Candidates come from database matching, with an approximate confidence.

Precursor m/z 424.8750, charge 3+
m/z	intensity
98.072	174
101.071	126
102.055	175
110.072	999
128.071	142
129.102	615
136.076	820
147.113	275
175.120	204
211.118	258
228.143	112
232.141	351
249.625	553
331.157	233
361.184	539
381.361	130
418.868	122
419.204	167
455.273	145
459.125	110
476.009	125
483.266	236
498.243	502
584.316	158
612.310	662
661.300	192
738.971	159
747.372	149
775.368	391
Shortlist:
1. ARPSAEYHEGR	near certain, 99%
PTMs: none
Chemical formula: C53H81N19O18
Mass error: +1.9 ppm
Intensity explained: 77%
Bond coverage: 7 of 10
Protein: Glutamate dehydrogenase (ANACAC_03049, B0MHT7)
Location: 315-325
Organism: Anaerostipes caccae
Precursor neutral mass: 1271.603 Da
Residues the ladder does not order: A1-R2, P3-A5
Fragment annotation: 102.055 (E immonium), 110.072 (H immonium), 136.076 (Y immonium), 175.120 (y(1)+), 211.118 (b(2)-NH3+), 228.143 (b(2)+), 232.141 (y(2)+), 249.625 (y(4)++), 331.157 (y(5)++), 361.184 (y(3)+), 418.868 (p-H2O+++), 419.204 (p-NH3+++), 455.273 (a(5)+), 483.266 (b(5)+), 498.243 (y(4)+), 584.316 (a(6)+), 612.310 (b(6)+), 661.300 (y(5)+), 775.368 (b(7)+)

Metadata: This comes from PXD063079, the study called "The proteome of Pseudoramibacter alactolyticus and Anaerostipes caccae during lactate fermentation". The study's record names Anaerostipes caccae and Pseudoramibacter alactolyticus. Conditions of this sample: material: cells; time: mid-exponential phase. Protease used: trypsin. Fragmentation by HCD; spectra measured on Q Exactive.